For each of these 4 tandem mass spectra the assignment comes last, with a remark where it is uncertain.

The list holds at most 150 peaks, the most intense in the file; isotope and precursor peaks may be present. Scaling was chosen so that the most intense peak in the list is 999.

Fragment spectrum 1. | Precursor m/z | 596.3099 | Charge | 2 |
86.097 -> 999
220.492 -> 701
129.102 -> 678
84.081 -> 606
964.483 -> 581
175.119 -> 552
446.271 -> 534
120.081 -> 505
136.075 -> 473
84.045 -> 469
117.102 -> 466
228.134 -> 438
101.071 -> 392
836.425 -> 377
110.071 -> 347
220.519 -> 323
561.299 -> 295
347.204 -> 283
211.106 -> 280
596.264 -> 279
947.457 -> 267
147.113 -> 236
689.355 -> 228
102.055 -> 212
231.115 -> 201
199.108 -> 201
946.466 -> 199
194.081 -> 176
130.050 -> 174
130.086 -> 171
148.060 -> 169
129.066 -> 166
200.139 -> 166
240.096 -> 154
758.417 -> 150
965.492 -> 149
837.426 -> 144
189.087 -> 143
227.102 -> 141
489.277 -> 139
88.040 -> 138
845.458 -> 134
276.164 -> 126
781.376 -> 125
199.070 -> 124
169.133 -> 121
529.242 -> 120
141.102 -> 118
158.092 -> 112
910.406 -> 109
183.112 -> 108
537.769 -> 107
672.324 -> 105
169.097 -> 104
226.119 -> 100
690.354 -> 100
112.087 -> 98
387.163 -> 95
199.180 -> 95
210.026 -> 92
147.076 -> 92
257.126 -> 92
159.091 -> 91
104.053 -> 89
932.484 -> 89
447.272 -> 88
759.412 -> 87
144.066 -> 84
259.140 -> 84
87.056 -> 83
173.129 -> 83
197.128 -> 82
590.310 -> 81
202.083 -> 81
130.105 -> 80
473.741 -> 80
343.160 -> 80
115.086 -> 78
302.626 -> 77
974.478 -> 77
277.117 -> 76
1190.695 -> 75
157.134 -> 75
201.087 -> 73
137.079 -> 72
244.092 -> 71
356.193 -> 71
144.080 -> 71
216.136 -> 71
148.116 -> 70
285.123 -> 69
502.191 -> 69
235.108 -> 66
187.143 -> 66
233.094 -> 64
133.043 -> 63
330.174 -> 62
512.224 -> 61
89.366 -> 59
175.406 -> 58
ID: VQQFQDVATR
Conf.: 0.99
Other candidates: -
Modified residues: none
Calculated mass: 1190.6044 Da
Labelled peaks: 84.045 imm(Q-NH3), 88.040 imm(D), 101.071 imm(Q), 112.087 imm(R-NH3), 120.081 imm(F), 158.092 y1-NH3, 175.119 y1, 200.139 a2, 211.106 b2-NH3, 228.134 b2, 259.140 y2-NH3, 276.164 y2, 330.174 y3-NH3, 343.160 QDV internal, 347.204 y3, 356.193 b3, 446.271 y4, 447.272 y4 13C, 473.741 y8-H2O^2+, 537.769 y9-H2O^2+, 561.299 y5, 672.324 y6-NH3, 689.355 y6, 690.354 y6 13C, 836.425 y7, 837.426 y7 13C, 946.466 y8-H2O, 947.457 y8-NH3, 964.483 y8, 965.492 y8 13C

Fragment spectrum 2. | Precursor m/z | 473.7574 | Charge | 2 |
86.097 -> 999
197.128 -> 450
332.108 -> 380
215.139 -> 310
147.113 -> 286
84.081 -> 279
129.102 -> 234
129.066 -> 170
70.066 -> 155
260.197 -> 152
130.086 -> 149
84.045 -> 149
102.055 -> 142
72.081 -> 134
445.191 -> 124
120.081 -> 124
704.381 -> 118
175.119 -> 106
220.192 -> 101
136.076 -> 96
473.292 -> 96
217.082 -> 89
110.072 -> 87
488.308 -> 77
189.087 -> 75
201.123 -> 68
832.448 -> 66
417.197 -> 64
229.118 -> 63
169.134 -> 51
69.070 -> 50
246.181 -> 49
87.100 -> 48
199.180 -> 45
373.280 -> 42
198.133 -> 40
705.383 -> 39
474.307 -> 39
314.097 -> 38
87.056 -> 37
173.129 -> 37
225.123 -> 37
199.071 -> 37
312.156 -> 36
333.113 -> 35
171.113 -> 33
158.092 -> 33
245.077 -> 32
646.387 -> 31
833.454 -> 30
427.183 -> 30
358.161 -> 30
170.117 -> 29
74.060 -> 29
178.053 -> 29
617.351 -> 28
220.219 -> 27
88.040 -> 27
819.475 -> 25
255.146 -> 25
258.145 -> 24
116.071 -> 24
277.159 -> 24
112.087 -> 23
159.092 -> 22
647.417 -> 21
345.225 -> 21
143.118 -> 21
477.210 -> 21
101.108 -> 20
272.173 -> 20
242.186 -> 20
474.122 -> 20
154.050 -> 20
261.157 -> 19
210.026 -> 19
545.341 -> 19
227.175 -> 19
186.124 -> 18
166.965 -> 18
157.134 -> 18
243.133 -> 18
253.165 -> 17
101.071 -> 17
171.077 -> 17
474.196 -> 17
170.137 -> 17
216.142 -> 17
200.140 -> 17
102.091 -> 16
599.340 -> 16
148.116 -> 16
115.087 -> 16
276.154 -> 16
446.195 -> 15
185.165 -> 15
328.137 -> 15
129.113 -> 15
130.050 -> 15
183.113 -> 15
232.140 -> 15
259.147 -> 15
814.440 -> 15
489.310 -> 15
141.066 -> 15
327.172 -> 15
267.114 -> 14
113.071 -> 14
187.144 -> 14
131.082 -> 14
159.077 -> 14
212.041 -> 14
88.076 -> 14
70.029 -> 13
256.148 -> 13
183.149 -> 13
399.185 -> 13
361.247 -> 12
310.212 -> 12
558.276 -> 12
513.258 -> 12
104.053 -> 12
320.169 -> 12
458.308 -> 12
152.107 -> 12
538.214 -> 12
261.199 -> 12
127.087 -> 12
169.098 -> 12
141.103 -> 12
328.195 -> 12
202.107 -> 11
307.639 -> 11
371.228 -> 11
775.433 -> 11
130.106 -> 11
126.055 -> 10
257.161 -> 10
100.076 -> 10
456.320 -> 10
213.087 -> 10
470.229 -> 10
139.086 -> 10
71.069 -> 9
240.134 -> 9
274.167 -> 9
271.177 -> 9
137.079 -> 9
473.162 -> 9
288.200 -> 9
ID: EISEDLIK
Conf.: 0.90
Other candidates: -
Modified residues: none
Calculated mass: 945.5019 Da
Labelled peaks: 84.045 imm(E-H2O), 84.081 imm(K-NH3), 86.097 imm(L/I), 87.100 imm(L/I) 13C, 88.040 imm(D), 101.108 imm(K), 102.055 a1, 129.102 y1-H2O, 130.086 y1-NH3, 147.113 y1, 148.116 y1 13C, 215.139 a2, 216.142 a2 13C, 225.123 b2-H2O, 242.186 y2-H2O, 243.133 b2, 260.197 y2, 261.199 y2 13C, 312.156 b3-H2O, 314.097 SED-H2O internal, 332.108 SED internal, 333.113 SED internal 13C, 358.161 EDL internal, 373.280 y3, 445.191 ISED internal, 446.195 ISED internal 13C, 488.308 y4, 489.310 y4 13C, 599.340 y5-H2O, 617.351 y5, 704.381 y6, 705.383 y6 13C

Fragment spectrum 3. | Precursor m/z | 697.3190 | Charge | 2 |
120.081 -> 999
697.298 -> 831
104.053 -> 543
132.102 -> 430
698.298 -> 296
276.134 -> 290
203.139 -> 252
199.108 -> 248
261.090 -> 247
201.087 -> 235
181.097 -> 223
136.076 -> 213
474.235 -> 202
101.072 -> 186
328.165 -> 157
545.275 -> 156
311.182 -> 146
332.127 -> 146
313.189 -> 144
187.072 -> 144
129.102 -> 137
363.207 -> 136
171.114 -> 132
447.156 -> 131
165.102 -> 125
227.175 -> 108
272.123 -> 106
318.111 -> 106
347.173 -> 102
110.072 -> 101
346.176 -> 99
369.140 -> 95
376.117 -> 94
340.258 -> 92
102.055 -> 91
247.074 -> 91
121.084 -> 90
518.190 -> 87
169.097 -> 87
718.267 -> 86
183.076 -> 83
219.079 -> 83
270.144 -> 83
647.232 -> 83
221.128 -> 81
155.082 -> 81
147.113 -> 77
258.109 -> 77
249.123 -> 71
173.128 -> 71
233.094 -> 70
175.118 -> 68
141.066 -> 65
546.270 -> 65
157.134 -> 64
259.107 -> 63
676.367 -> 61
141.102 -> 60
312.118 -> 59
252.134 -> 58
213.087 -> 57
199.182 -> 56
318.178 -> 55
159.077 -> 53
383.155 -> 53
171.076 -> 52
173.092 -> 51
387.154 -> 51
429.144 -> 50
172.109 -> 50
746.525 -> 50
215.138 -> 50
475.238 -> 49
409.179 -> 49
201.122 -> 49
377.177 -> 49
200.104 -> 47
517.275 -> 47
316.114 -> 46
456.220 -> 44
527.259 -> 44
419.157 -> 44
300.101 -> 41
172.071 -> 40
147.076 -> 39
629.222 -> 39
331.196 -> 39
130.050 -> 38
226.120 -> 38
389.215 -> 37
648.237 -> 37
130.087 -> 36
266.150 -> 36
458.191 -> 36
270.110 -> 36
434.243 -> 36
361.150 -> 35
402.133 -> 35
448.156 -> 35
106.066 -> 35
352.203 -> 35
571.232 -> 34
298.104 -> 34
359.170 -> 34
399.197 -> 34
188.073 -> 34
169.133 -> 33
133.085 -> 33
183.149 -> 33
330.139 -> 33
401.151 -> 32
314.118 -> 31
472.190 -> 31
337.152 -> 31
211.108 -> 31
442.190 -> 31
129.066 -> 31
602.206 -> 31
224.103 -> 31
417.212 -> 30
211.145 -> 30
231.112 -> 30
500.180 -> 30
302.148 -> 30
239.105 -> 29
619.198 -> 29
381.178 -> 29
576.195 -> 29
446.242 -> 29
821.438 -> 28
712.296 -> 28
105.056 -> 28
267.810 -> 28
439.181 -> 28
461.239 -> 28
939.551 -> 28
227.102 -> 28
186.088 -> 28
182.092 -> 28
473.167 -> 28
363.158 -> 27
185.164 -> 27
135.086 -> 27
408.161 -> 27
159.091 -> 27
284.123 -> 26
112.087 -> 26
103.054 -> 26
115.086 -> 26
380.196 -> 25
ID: ADMEAEAPTFQAL
Conf.: 0.99
Other candidates: -
Modified residues: none
Calculated mass: 1392.6231 Da
Labelled peaks: 101.072 imm(Q), 102.055 imm(E), 104.053 imm(M), 105.056 imm(M) 13C, 120.081 imm(F), 121.084 imm(F) 13C, 132.102 y1, 159.077 a2, 187.072 b2, 188.073 b2 13C, 203.139 y2, 252.134 APT-H2O internal, 270.144 APT internal, 272.123 AEA internal, 300.101 b3-H2O, 313.189 y3-H2O, 314.118 MEA-H2O internal, 318.111 b3, 328.165 PTF-H2O internal, 331.196 y3, 332.127 MEA internal, 346.176 PTF internal, 347.173 FQA internal, 376.117 DME internal, 417.212 APTF internal, 419.157 a4, 429.144 b4-H2O, 447.156 b4, 448.156 b4 13C, 461.239 y4-NH3, 474.235 PTFQ internal, 475.238 PTFQ internal 13C, 500.180 b5-H2O, 518.190 b5, 545.275 PTFQA internal, 629.222 b6-H2O, 647.232 b6, 648.237 b6 13C, 676.367 y6, 718.267 b7

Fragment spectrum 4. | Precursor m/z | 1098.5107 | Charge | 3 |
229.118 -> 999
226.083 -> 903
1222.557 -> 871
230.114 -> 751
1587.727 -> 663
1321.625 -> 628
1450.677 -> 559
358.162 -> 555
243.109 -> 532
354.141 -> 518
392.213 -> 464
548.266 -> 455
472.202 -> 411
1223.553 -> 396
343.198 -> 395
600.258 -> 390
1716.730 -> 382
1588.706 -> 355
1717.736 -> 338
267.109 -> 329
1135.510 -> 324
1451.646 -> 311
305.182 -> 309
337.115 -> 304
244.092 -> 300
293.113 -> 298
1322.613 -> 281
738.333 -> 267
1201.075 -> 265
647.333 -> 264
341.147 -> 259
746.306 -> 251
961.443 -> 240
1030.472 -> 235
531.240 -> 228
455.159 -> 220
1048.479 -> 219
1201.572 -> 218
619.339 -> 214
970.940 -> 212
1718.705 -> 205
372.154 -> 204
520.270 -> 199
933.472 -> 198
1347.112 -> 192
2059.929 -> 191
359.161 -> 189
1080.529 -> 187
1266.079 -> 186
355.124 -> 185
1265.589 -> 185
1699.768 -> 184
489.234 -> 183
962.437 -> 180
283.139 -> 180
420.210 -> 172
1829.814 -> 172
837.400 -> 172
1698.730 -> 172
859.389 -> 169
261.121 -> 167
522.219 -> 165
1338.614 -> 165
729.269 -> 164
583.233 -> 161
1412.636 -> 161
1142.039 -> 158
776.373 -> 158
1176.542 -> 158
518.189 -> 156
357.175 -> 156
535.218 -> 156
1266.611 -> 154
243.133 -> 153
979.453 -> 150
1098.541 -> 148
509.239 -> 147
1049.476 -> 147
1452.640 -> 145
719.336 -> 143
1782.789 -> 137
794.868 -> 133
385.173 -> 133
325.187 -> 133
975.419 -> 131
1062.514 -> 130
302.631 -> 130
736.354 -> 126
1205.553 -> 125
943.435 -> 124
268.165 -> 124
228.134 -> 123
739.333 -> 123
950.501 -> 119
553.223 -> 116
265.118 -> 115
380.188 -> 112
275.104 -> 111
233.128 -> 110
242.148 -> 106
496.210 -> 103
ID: IKTLHC(cam)EGTEINSDDEQESKEVEETATAK as its M+2 isotope
Conf.: 0.45
Other candidates: -
Labelled peaks: 489.234 y9^2+, 1205.553 y22^2+, 1222.557 b21^2+, 1321.625 y12, 1451.646 b25^2+

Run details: The digesting enzyme was trypsin. Tandem mass spectra were obtained on Q Exactive HF by means of HCD fragmentation.